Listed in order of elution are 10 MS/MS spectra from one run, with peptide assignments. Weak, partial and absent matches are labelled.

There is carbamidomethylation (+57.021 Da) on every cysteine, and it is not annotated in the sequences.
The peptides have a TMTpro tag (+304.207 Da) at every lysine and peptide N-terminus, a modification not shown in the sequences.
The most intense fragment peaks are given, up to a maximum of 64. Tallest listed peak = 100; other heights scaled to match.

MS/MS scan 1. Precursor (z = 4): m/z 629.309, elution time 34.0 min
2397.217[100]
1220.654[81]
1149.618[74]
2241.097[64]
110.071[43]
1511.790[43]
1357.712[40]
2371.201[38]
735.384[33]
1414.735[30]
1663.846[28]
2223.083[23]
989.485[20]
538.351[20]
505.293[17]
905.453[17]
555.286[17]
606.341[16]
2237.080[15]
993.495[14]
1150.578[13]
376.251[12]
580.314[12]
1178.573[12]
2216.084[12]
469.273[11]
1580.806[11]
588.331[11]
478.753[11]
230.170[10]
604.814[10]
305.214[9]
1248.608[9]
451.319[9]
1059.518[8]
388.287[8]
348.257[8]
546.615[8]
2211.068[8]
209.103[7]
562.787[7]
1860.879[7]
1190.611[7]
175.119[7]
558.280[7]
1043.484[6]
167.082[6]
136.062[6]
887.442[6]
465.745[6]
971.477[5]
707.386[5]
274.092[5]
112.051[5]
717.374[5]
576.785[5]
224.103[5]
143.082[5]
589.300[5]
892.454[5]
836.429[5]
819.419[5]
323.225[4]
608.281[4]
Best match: AETETS(ph)PGHAPDRQN(deam)SK
Certainty: 0.65
Next best: AETETS(ph)PGHAPDRQ(deam)NSK (confidence 0.20)
Protein match: Similar to BC003277 protein (Predicted), isoform CRA_a (Tmem51, A6ITY1)
Residues: 173-189
Species: Rattus norvegicus
Interpreted peaks for the first candidate:
2397.217[100] = unknown
1220.654[81] = y8
1149.618[74] = y7
2241.097[64] = unknown
110.071[43] = Imm-H
1511.790[43] = y11
1357.712[40] = y9
2371.201[38] = unknown
735.384[33] = b4
1414.735[30] = y10
1663.846[28] = unknown
2223.083[23] = unknown
989.485[20] = unknown
538.351[20] = y2
505.293[17] = b2
905.453[17] = b6-H3PO4
555.286[17] = unknown
606.341[16] = b3
2237.080[15] = unknown
993.495[14] = unknown
1150.578[13] = unknown
376.251[12] = b1
580.314[12] = unknown
1178.573[12] = unknown
2216.084[12] = unknown
469.273[11] = y5++
1580.806[11] = y12-H3PO4
588.331[11] = b3-H2O
478.753[11] = unknown
230.170[10] = unknown
604.814[10] = precursor-H3PO4++++
305.214[9] = intact tag
1248.608[9] = unknown
451.319[9] = y1
1059.518[8] = b8-H3PO4
388.287[8] = unknown
348.257[8] = a1
546.615[8] = unknown
2211.068[8] = unknown
209.103[7] = internal HA
562.787[7] = unknown
1860.879[7] = unknown
1190.611[7] = unknown
175.119[7] = unknown
558.280[7] = unknown
1043.484[6] = unknown
167.082[6] = unknown
136.062[6] = unknown
887.442[6] = unknown
465.745[6] = unknown
971.477[5] = unknown
707.386[5] = a4
274.092[5] = unknown
112.051[5] = unknown
717.374[5] = b4-H2O
576.785[5] = unknown
224.103[5] = unknown
143.082[5] = unknown
589.300[5] = unknown
892.454[5] = unknown
836.429[5] = b5
819.419[5] = unknown
323.225[4] = unknown
608.281[4] = unknown

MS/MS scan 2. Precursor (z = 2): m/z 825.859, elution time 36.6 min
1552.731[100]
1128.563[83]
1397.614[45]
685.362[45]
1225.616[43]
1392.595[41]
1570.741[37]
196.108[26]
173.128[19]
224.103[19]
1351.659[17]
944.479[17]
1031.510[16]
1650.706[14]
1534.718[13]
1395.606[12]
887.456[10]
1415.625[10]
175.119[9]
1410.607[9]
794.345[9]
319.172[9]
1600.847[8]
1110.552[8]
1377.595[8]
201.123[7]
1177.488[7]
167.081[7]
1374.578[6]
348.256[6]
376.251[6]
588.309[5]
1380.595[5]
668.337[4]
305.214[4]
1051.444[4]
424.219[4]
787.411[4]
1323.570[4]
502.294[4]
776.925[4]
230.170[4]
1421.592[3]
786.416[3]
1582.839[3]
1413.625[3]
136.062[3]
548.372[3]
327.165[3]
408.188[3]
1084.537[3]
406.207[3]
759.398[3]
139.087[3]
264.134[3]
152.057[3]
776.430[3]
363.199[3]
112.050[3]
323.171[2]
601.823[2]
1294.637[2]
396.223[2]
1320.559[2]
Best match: AGS(ph)QEGASMEGSR
Certainty: 0.85
Chemical formula: C55[13C]7H105N18[15N]2O28PS
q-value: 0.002
Protein match: HID1 domain containing (Hid1, D4A0C3)
Residues: 591-603
Species: Rattus norvegicus
Interpreted peaks:
1552.731[100] = unknown
1128.563[83] = unknown
1397.614[45] = unknown
685.362[45] = unknown
1225.616[43] = unknown
1392.595[41] = unknown
1570.741[37] = unknown
196.108[26] = unknown
173.128[19] = unknown
224.103[19] = unknown
1351.659[17] = unknown
944.479[17] = unknown
1031.510[16] = unknown
1650.706[14] = precursor
1534.718[13] = unknown
1395.606[12] = unknown
887.456[10] = b7-H3PO4
1415.625[10] = unknown
175.119[9] = y1
1410.607[9] = unknown
794.345[9] = y8
319.172[9] = y3
1600.847[8] = unknown
1110.552[8] = unknown
1377.595[8] = unknown
201.123[7] = unknown
1177.488[7] = y12-H3PO4
167.081[7] = unknown
1374.578[6] = unknown
348.256[6] = a1
376.251[6] = b1
588.309[5] = unknown
1380.595[5] = unknown
668.337[4] = unknown
305.214[4] = intact tag
1051.444[4] = y10
424.219[4] = unknown
787.411[4] = unknown
1323.570[4] = unknown
502.294[4] = b3-H3PO4
776.925[4] = unknown
230.170[4] = unknown
1421.592[3] = unknown
786.416[3] = unknown
1582.839[3] = unknown
1413.625[3] = unknown
136.062[3] = unknown
548.372[3] = unknown
327.165[3] = unknown
408.188[3] = unknown
1084.537[3] = unknown
406.207[3] = unknown
759.398[3] = b5-H3PO4
139.087[3] = unknown
264.134[3] = unknown
152.057[3] = unknown
776.430[3] = unknown
363.199[3] = unknown
112.050[3] = unknown
323.171[2] = unknown
601.823[2] = unknown
1294.637[2] = unknown
396.223[2] = unknown
1320.559[2] = unknown

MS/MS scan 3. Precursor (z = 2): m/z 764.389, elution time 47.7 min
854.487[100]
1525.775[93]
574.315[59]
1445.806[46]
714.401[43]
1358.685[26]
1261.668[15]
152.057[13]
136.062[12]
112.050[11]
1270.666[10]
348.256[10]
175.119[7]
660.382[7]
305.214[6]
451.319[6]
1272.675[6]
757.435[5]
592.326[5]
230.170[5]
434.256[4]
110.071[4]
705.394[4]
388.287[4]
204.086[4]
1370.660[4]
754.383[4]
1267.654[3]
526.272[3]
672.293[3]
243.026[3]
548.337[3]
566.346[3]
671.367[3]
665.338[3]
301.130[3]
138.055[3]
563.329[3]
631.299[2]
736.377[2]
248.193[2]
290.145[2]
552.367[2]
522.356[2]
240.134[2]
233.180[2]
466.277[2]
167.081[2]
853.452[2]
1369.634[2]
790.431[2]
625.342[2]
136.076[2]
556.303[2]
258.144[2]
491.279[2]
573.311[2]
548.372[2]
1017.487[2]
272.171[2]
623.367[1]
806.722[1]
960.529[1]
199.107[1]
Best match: EGT(ph)PPPPPPPR via the M+2 peak
Certainty: 0.99
Chemical formula: C60[13C]7H106N15[15N]2O21P
Protein match: Nuclear receptor co-repressor 2 (Ncor2, A0A0G2JU91)
Residues: 1388-1398
Species: Rattus norvegicus
Interpreted peaks:
854.487[100] = y8
1525.775[93] = precursor
574.315[59] = b3-H3PO4
1445.806[46] = unknown
714.401[43] = precursor-H3PO4++
1358.685[26] = unknown
1261.668[15] = unknown
152.057[13] = unknown
136.062[12] = unknown
112.050[11] = unknown
1270.666[10] = unknown
348.256[10] = unknown
175.119[7] = y1
660.382[7] = y6
305.214[6] = intact tag
451.319[6] = unknown
1272.675[6] = unknown
757.435[5] = y7
592.326[5] = unknown
230.170[5] = unknown
434.256[4] = b1
110.071[4] = unknown
705.394[4] = unknown
388.287[4] = unknown
204.086[4] = unknown
1370.660[4] = unknown
754.383[4] = precursor-H2O++
1267.654[3] = unknown
526.272[3] = unknown
672.293[3] = b3
243.026[3] = unknown
548.337[3] = unknown
566.346[3] = unknown
671.367[3] = b4-H3PO4
665.338[3] = unknown
301.130[3] = unknown
138.055[3] = unknown
563.329[3] = y5
631.299[2] = unknown
736.377[2] = unknown
248.193[2] = unknown
290.145[2] = unknown
552.367[2] = unknown
522.356[2] = unknown
240.134[2] = unknown
233.180[2] = unknown
466.277[2] = y4
167.081[2] = unknown
853.452[2] = unknown
1369.634[2] = unknown
790.431[2] = unknown
625.342[2] = unknown
136.076[2] = unknown
556.303[2] = unknown
258.144[2] = unknown
491.279[2] = b2
573.311[2] = unknown
548.372[2] = unknown
1017.487[2] = y9-H2O
272.171[2] = y2
623.367[1] = unknown
806.722[1] = unknown
960.529[1] = unknown
199.107[1] = unknown

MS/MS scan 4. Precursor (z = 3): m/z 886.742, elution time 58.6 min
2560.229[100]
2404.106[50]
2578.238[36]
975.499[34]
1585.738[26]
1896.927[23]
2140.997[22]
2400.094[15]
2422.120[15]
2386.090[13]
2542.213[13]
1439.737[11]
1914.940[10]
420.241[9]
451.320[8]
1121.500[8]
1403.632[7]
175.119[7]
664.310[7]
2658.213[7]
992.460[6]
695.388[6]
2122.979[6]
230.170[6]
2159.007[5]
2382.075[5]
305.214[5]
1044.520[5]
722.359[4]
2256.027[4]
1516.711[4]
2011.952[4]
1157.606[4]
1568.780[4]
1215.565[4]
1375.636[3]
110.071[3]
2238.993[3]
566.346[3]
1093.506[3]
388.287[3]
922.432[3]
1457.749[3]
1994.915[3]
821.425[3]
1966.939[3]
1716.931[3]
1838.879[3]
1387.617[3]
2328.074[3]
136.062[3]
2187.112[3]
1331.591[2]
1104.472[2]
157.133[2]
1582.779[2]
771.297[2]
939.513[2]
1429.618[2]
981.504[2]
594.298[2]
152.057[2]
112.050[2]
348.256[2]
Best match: N(deam)EDGRDEPGQLS(ph)PGVQYQQR
Certainty: 0.90
Chemical formula: C101[13C]7H170N31[15N]2O43P
Protein match: Cyclin-dependent kinase 18 (Cdk18, O35832)
Residues: 40-59
Species: Rattus norvegicus
Interpreted peaks:
2560.229[100] = unknown
2404.106[50] = unknown
2578.238[36] = unknown
975.499[34] = y8
1585.738[26] = b12-H3PO4
1896.927[23] = y17-H3PO4
2140.997[22] = y19-H3PO4
2400.094[15] = unknown
2422.120[15] = unknown
2386.090[13] = unknown
2542.213[13] = unknown
1439.737[11] = y13-H3PO4
1914.940[10] = unknown
420.241[9] = b1
451.320[8] = unknown
1121.500[8] = b7
1403.632[7] = b10
175.119[7] = y1
664.310[7] = b3
2658.213[7] = precursor
992.460[6] = b6
695.388[6] = unknown
2122.979[6] = unknown
230.170[6] = unknown
2159.007[5] = unknown
2382.075[5] = unknown
305.214[5] = intact tag
1044.520[5] = y9-H3PO4
722.359[4] = y5
2256.027[4] = unknown
1516.711[4] = b11
2011.952[4] = y18-H3PO4
1157.606[4] = y10-H3PO4
1568.780[4] = y14-H3PO4
1215.565[4] = unknown
1375.636[3] = a10
110.071[3] = unknown
2238.993[3] = y19
566.346[3] = unknown
1093.506[3] = a7
388.287[3] = unknown
922.432[3] = unknown
1457.749[3] = unknown
1994.915[3] = y17
821.425[3] = y6
1966.939[3] = b16-H3PO4
1716.931[3] = unknown
1838.879[3] = b15-H3PO4
1387.617[3] = unknown
2328.074[3] = unknown
136.062[3] = unknown
2187.112[3] = unknown
1331.591[2] = unknown
1104.472[2] = b7-NH3
157.133[2] = unknown
1582.779[2] = unknown
771.297[2] = unknown
939.513[2] = unknown
1429.618[2] = unknown
981.504[2] = unknown
594.298[2] = y4
152.057[2] = unknown
112.050[2] = unknown
348.256[2] = unknown

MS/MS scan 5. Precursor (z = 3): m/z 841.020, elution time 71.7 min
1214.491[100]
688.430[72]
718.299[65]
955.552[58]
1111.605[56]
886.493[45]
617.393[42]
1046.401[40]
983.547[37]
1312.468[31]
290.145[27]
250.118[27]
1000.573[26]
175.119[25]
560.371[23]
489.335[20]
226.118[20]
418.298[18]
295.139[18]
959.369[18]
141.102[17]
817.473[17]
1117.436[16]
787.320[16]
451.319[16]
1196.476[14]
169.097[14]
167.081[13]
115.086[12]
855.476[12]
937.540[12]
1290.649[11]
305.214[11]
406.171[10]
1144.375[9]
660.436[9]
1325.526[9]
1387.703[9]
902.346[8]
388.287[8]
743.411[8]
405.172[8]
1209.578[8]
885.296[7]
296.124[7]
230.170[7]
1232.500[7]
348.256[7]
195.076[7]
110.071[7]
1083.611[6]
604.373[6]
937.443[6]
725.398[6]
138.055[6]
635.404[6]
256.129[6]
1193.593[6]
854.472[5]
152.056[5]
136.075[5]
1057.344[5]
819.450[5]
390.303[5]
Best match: LAAGAES(ph)PQPASGN(deam)S(ph)PSEDDR
Certainty: 0.90
Chemical formula: C90[13C]7H156N26[15N]2O46P2
Protein match: Protein kinase C epsilon type (Prkce, P09216)
Residues: 323-343
Species: Rattus norvegicus
Interpreted peaks:
1214.491[100] = y12-H3PO4
688.430[72] = b5
718.299[65] = y6
955.552[58] = unknown
1111.605[56] = b9-H3PO4
886.493[45] = b7-H3PO4
617.393[42] = b4
1046.401[40] = y10-H3PO4
983.547[37] = b8-H3PO4
1312.468[31] = y12
290.145[27] = y2
250.118[27] = unknown
1000.573[26] = unknown
175.119[25] = y1
560.371[23] = b3
489.335[20] = b2
226.118[20] = internal PQ
418.298[18] = b1
295.139[18] = unknown
959.369[18] = y9-H3PO4
141.102[17] = internal PA-CO
817.473[17] = b6
1117.436[16] = y11-H3PO4
787.320[16] = y7-H3PO4
451.319[16] = unknown
1196.476[14] = unknown
169.097[14] = internal PA
167.081[13] = unknown
115.086[12] = unknown
855.476[12] = unknown
937.540[12] = unknown
1290.649[11] = unknown
305.214[11] = intact tag
406.171[10] = unknown
1144.375[9] = y10
660.436[9] = a5
1325.526[9] = unknown
1387.703[9] = unknown
902.346[8] = y8-H3PO4
388.287[8] = unknown
743.411[8] = unknown
405.172[8] = y3
1209.578[8] = b9
885.296[7] = y7
296.124[7] = unknown
230.170[7] = unknown
1232.500[7] = unknown
348.256[7] = unknown
195.076[7] = unknown
110.071[7] = unknown
1083.611[6] = unknown
604.373[6] = unknown
937.443[6] = unknown
725.398[6] = unknown
138.055[6] = unknown
635.404[6] = unknown
256.129[6] = internal PAS
1193.593[6] = unknown
854.472[5] = unknown
152.056[5] = unknown
136.075[5] = unknown
1057.344[5] = y9
819.450[5] = unknown
390.303[5] = a1

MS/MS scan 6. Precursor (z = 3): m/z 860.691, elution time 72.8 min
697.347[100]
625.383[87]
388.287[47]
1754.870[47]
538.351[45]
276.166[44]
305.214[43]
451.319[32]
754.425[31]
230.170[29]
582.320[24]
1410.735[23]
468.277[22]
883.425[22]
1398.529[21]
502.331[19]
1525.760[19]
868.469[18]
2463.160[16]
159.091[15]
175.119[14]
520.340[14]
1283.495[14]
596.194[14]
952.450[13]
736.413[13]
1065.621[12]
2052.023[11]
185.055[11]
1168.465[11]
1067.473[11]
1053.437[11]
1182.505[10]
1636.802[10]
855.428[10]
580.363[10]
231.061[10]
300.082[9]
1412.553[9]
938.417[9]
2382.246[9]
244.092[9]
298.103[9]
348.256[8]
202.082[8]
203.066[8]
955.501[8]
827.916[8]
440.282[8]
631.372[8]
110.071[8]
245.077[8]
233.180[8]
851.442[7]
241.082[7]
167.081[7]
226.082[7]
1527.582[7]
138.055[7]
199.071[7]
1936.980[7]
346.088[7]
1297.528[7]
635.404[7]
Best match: YNDWS(ph)DDDDDSNESKS
Certainty: 0.99
Chemical formula: C91[13C]14H153N22[15N]4O47P
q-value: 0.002
Protein match: Armadillo repeat-containing X-linked protein 3 (Armcx3, Q5XID7)
Residues: 57-72
Species: Rattus norvegicus
Cleavage: one end was not made by the enzyme
Interpreted peaks:
697.347[100] = b3
625.383[87] = y3
388.287[47] = unknown
1754.870[47] = unknown
538.351[45] = y2
276.166[44] = unknown
305.214[43] = intact tag
451.319[32] = unknown
754.425[31] = y4
230.170[29] = unknown
582.320[24] = b2
1410.735[23] = unknown
468.277[22] = b1
883.425[22] = b4
1398.529[21] = unknown
502.331[19] = unknown
1525.760[19] = unknown
868.469[18] = y5
2463.160[16] = unknown
159.091[15] = Imm-W
175.119[14] = unknown
520.340[14] = y2-H2O
1283.495[14] = unknown
596.194[14] = unknown
952.450[13] = b5-H3PO4
736.413[13] = y4-H2O
1065.621[12] = unknown
2052.023[11] = unknown
185.055[11] = internal DS-H2O
1168.465[11] = unknown
1067.473[11] = b6-H3PO4
1053.437[11] = unknown
1182.505[10] = b7-H3PO4
1636.802[10] = unknown
855.428[10] = a4
580.363[10] = unknown
231.061[10] = internal DD
300.082[9] = unknown
1412.553[9] = b9-H3PO4
938.417[9] = unknown
2382.246[9] = unknown
244.092[9] = internal NE
298.103[9] = unknown
348.256[8] = unknown
202.082[8] = internal SN
203.066[8] = internal DS
955.501[8] = y6
827.916[8] = unknown
440.282[8] = a1
631.372[8] = unknown
110.071[8] = unknown
245.077[8] = unknown
233.180[8] = unknown
851.442[7] = y5-NH3
241.082[7] = unknown
167.081[7] = unknown
226.082[7] = internal NE-H2O
1527.582[7] = b10-H3PO4
138.055[7] = unknown
199.071[7] = unknown
1936.980[7] = unknown
346.088[7] = internal DDD
1297.528[7] = b8-H3PO4
635.404[7] = unknown

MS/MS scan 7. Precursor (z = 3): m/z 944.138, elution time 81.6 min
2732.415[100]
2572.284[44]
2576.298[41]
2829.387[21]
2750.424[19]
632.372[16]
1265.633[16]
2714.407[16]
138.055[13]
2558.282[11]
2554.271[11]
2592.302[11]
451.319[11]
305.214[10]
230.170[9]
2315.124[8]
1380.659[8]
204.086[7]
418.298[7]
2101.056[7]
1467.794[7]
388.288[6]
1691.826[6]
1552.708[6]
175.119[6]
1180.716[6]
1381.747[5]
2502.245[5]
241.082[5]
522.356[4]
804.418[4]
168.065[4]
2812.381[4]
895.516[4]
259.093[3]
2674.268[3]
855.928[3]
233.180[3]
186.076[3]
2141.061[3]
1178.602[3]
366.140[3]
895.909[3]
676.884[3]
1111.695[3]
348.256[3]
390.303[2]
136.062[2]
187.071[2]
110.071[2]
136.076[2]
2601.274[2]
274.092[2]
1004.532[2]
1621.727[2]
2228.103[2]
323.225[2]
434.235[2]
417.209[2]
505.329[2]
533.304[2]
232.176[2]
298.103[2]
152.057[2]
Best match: LSSSKS(ph)GDN(deam)SSSSLGDVVTGTR
Certainty: 0.90
Chemical formula: C100[13C]14H195N28[15N]4O48P
Protein match: Voltage-dependent L-type calcium channel subunit beta-1 (Cacnb1, P54283)
Residues: 181-202
Species: Rattus norvegicus
Interpreted peaks:
2732.415[100] = unknown
2572.284[44] = unknown
2576.298[41] = unknown
2829.387[21] = unknown
2750.424[19] = unknown
632.372[16] = y6
1265.633[16] = y13
2714.407[16] = unknown
138.055[13] = unknown
2558.282[11] = unknown
2554.271[11] = unknown
2592.302[11] = unknown
451.319[11] = unknown
305.214[10] = intact tag
230.170[9] = unknown
2315.124[8] = y21-H3PO4
1380.659[8] = y14
204.086[7] = unknown
418.298[7] = b1
2101.056[7] = b16-H3PO4
1467.794[7] = b9-H3PO4
388.288[6] = unknown
1691.826[6] = unknown
1552.708[6] = y16
175.119[6] = y1
1180.716[6] = b6-H3PO4
1381.747[5] = unknown
2502.245[5] = unknown
241.082[5] = unknown
522.356[4] = unknown
804.418[4] = y8
168.065[4] = unknown
2812.381[4] = unknown
895.516[4] = unknown
259.093[3] = unknown
2674.268[3] = unknown
855.928[3] = unknown
233.180[3] = unknown
186.076[3] = unknown
2141.061[3] = y19-H3PO4
1178.602[3] = y12
366.140[3] = unknown
895.909[3] = unknown
676.884[3] = b8-H3PO4++
1111.695[3] = b5
348.256[3] = unknown
390.303[2] = a1
136.062[2] = unknown
187.071[2] = unknown
110.071[2] = unknown
136.076[2] = unknown
2601.274[2] = unknown
274.092[2] = unknown
1004.532[2] = y10
1621.727[2] = y17-H3PO4
2228.103[2] = y20-H3PO4
323.225[2] = unknown
434.235[2] = y4
417.209[2] = y4-NH3
505.329[2] = b2
533.304[2] = y5
232.176[2] = unknown
298.103[2] = unknown
152.057[2] = unknown

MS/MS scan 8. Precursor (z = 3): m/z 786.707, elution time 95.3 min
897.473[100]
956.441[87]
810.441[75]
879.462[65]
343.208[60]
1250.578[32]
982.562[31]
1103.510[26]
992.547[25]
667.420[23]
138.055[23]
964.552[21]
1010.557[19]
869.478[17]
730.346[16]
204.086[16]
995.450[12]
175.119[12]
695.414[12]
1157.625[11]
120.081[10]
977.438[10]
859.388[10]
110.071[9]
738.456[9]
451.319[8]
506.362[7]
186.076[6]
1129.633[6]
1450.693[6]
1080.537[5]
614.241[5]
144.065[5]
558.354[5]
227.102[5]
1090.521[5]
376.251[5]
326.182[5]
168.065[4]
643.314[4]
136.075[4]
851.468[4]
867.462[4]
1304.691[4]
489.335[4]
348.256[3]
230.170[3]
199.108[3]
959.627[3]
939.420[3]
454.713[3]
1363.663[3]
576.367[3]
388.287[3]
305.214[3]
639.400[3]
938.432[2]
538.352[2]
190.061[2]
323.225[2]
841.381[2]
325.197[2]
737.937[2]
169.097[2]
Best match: ALS(ph)HDSIFFPESGQDPAR
Certainty: 0.99
Chemical formula: C95[13C]7H154N25[15N]2O35P
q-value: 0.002
Protein match: CRACD like (Cracdl, A0A8I6AQQ3)
Residues: 117-134
Species: Rattus norvegicus
Interpreted peaks:
897.473[100] = b6-H3PO4
956.441[87] = y9
810.441[75] = b5-H3PO4
879.462[65] = unknown
343.208[60] = y3
1250.578[32] = y11
982.562[31] = unknown
1103.510[26] = y10
992.547[25] = unknown
667.420[23] = unknown
138.055[23] = unknown
964.552[21] = unknown
1010.557[19] = b7-H3PO4
869.478[17] = unknown
730.346[16] = y7
204.086[16] = unknown
995.450[12] = b6
175.119[12] = y1
695.414[12] = b4-H3PO4
1157.625[11] = b8-H3PO4
120.081[10] = Imm-F
977.438[10] = b6-H2O
859.388[10] = y8
110.071[9] = Imm-H
738.456[9] = unknown
451.319[8] = unknown
506.362[7] = unknown
186.076[6] = unknown
1129.633[6] = unknown
1450.693[6] = y13
1080.537[5] = unknown
614.241[5] = internal PESGQD
144.065[5] = unknown
558.354[5] = b3-H3PO4
227.102[5] = internal PE
1090.521[5] = b7-H2O
376.251[5] = b1
326.182[5] = y3-NH3
168.065[4] = unknown
643.314[4] = y6
136.075[4] = unknown
851.468[4] = unknown
867.462[4] = unknown
1304.691[4] = b9-H3PO4
489.335[4] = b2
348.256[3] = a1
230.170[3] = unknown
199.108[3] = internal PE-CO
959.627[3] = unknown
939.420[3] = y9-NH3
454.713[3] = b5++
1363.663[3] = y12
576.367[3] = unknown
388.287[3] = unknown
305.214[3] = intact tag
639.400[3] = unknown
938.432[2] = y9-H2O
538.352[2] = unknown
190.061[2] = unknown
323.225[2] = unknown
841.381[2] = y8-H2O
325.197[2] = y3-H2O
737.937[2] = unknown
169.097[2] = internal PA

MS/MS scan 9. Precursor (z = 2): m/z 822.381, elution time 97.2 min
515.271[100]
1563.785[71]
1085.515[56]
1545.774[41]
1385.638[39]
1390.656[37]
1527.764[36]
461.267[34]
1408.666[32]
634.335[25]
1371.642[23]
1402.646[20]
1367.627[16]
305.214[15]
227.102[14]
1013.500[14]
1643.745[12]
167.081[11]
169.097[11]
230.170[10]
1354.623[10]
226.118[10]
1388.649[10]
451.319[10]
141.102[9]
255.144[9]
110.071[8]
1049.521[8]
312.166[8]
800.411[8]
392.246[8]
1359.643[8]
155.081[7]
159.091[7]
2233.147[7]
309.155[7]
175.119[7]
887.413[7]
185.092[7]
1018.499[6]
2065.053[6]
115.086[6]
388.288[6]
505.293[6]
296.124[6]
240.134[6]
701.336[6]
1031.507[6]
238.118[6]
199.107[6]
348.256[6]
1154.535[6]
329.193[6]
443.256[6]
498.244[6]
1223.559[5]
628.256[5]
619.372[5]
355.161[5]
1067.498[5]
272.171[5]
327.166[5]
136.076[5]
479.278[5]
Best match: SS(ph)PTWADWGPR
Certainty: 0.95
Chemical formula: C65[13C]7H104N17[15N]2O23P
Interpreted peaks:
515.271[100] = y4
1563.785[71] = unknown
1085.515[56] = y9
1545.774[41] = unknown
1385.638[39] = unknown
1390.656[37] = unknown
1527.764[36] = unknown
461.267[34] = b2-H3PO4
1408.666[32] = unknown
634.335[25] = unknown
1371.642[23] = unknown
1402.646[20] = unknown
1367.627[16] = unknown
305.214[15] = intact tag
227.102[14] = unknown
1013.500[14] = unknown
1643.745[12] = precursor
167.081[11] = unknown
169.097[11] = unknown
230.170[10] = unknown
1354.623[10] = unknown
226.118[10] = unknown
1388.649[10] = unknown
451.319[10] = unknown
141.102[9] = unknown
255.144[9] = y2-NH3
110.071[8] = unknown
1049.521[8] = unknown
312.166[8] = y3-NH3
800.411[8] = unknown
392.246[8] = b1
1359.643[8] = unknown
155.081[7] = unknown
159.091[7] = Imm-W
2233.147[7] = unknown
309.155[7] = unknown
175.119[7] = y1
887.413[7] = y7
185.092[7] = unknown
1018.499[6] = unknown
2065.053[6] = unknown
115.086[6] = unknown
388.288[6] = unknown
505.293[6] = unknown
296.124[6] = unknown
240.134[6] = unknown
701.336[6] = y6
1031.507[6] = b7-H3PO4
238.118[6] = unknown
199.107[6] = unknown
348.256[6] = unknown
1154.535[6] = y10-H3PO4
329.193[6] = y3
443.256[6] = unknown
498.244[6] = y4-NH3
1223.559[5] = unknown
628.256[5] = unknown
619.372[5] = unknown
355.161[5] = unknown
1067.498[5] = y9-H2O
272.171[5] = y2
327.166[5] = unknown
136.076[5] = unknown
479.278[5] = unknown

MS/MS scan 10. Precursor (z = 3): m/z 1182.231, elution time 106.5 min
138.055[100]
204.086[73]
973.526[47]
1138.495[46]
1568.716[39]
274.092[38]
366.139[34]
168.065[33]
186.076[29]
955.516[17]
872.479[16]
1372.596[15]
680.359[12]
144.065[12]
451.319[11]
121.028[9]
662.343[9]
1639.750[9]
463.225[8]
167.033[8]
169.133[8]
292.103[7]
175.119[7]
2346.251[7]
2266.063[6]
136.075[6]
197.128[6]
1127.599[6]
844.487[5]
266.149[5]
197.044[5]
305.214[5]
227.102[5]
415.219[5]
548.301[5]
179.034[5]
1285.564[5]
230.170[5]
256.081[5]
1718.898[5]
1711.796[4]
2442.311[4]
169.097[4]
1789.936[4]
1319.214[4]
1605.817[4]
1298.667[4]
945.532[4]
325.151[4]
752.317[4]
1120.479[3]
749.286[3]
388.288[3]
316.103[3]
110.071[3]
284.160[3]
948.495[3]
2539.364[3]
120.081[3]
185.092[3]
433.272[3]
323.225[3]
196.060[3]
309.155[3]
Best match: QN(deam)GGPLT(ph)PGTSPTQLAAPVSFPTSTSSDSSGGR
Certainty: 0.90
Chemical formula: C140[13C]7H236N39[15N]2O58P
Protein match: Protein bassoon (Bsn, O88778)
Residues: 1299-1331
Species: Rattus norvegicus
Interpreted peaks:
138.055[100] = unknown
204.086[73] = unknown
973.526[47] = unknown
1138.495[46] = y12
1568.716[39] = y16
274.092[38] = unknown
366.139[34] = unknown
168.065[33] = unknown
186.076[29] = unknown
955.516[17] = b7-H3PO4
872.479[16] = b6
1372.596[15] = y14
680.359[12] = unknown
144.065[12] = unknown
451.319[11] = unknown
121.028[9] = unknown
662.343[9] = b4
1639.750[9] = y17
463.225[8] = y5
167.033[8] = unknown
169.133[8] = unknown
292.103[7] = unknown
175.119[7] = y1
2346.251[7] = unknown
2266.063[6] = unknown
136.075[6] = unknown
197.128[6] = unknown
1127.599[6] = unknown
844.487[5] = a6
266.149[5] = internal PVS-H2O
197.044[5] = unknown
305.214[5] = intact tag
227.102[5] = unknown
415.219[5] = unknown
548.301[5] = b2
179.034[5] = unknown
1285.564[5] = y13
230.170[5] = unknown
256.081[5] = unknown
1718.898[5] = unknown
1711.796[4] = unknown
2442.311[4] = unknown
169.097[4] = unknown
1789.936[4] = unknown
1319.214[4] = unknown
1605.817[4] = unknown
1298.667[4] = unknown
945.532[4] = unknown
325.151[4] = unknown
752.317[4] = y8
1120.479[3] = y12-H2O
749.286[3] = unknown
388.288[3] = unknown
316.103[3] = unknown
110.071[3] = unknown
284.160[3] = internal PVS
948.495[3] = unknown
2539.364[3] = unknown
120.081[3] = Imm-F
185.092[3] = unknown
433.272[3] = b1
323.225[3] = unknown
196.060[3] = unknown
309.155[3] = unknown

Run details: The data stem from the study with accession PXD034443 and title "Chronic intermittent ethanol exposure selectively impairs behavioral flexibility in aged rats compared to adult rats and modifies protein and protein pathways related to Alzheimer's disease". The sample material stems from Rattus norvegicus. Sample conditions: material: hippocampus; time: aged (70 weeks old at start); extract: phosphopeptide enrichment; tmt mix: ethanol gavage and water gavage rats; fraction: 11. The protein sample was treated with trypsin for digestion. The instrument used was Q Exactive HF.